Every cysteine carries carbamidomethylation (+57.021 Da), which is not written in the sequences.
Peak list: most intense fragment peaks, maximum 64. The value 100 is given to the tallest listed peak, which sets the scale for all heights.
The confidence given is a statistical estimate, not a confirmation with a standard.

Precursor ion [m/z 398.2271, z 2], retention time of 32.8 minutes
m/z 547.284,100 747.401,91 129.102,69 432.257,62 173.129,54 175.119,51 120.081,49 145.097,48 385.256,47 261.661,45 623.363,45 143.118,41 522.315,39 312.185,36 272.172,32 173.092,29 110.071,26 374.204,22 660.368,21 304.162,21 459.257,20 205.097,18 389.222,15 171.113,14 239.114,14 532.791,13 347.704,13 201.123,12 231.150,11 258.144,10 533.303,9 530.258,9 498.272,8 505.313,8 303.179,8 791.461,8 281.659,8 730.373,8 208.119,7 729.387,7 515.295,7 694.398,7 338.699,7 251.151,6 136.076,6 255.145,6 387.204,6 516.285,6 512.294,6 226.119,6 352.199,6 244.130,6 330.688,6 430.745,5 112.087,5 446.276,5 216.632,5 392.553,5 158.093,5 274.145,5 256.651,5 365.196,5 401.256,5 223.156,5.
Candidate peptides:
  TATHLPR - 99%
Formula: C34H58N12O10
Calculated mass: 794.4399 Da
Share of listed intensity explained: 36%
Bonds covered: 6 of 6
Cleavage: one end was not made by the enzyme
Order taken from the database: none
Fragment assignments: 110.07 H immonium, 112.09 R-NH3 immonium, 145.10 a2, 158.09 y1-NH3, 173.09 b2, 175.12 y1, 255.15 y2-NH3, 261.66 y4++, 272.17 y2, 303.18 y5-H2O++, 312.19 y5++, 338.70 y6-H2O++, 347.70 y6++, 352.20 internal THL, 385.26 y3, 389.22 precursor-H2O++, 522.32 y4, 623.36 y5, 694.40 y6

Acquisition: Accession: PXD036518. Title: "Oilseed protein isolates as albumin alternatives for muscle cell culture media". Recorded for this sample: organism: Brassica napus; material: rapeseed protein isolate; extract: alkaline extraction, acid precipitation, soluble at pH 7.2, ultrafiltration 3 kDa. The proteins were cleaved with trypsin. Data were collected with HCD fragmentation on Orbitrap Exploris 480.